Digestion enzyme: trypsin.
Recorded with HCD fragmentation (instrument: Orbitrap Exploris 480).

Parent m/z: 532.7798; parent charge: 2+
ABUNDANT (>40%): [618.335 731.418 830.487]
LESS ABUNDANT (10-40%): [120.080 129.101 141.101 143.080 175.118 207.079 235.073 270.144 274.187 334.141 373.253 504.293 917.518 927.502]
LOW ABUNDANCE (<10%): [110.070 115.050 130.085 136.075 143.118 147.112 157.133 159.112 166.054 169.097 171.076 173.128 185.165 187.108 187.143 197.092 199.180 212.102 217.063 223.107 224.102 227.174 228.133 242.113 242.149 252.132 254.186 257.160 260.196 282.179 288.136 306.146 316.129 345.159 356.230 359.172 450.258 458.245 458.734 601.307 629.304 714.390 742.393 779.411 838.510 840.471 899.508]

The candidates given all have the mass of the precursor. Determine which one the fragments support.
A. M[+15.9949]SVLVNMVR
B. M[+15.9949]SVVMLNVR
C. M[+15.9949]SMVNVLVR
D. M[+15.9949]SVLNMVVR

The answer is D, M[+15.9949]SVLNMVVR.

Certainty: 0.99
Explained peaks:
y6: 731.42
y5: 618.34
y7: 830.49
b2: 235.07
b3: 334.14
y1: 175.12
y8: 917.52
y4: 504.29
a2: 207.08
y3: 373.25
b3-64: 270.14
y2: 274.19
b3-18: 316.13
y5-17: 601.31
b2-64: 171.08
y6-17: 714.39
LN internal: 228.13
SV-18 internal: 169.10
y2-17: 257.16
b2-18: 217.06
NMV internal: 345.16
LNM internal: 359.17
SV-28 internal: 159.11
a3: 306.15
y8-18: 899.51
y8-18^2: 450.26
SV internal: 187.11
y3-17: 356.23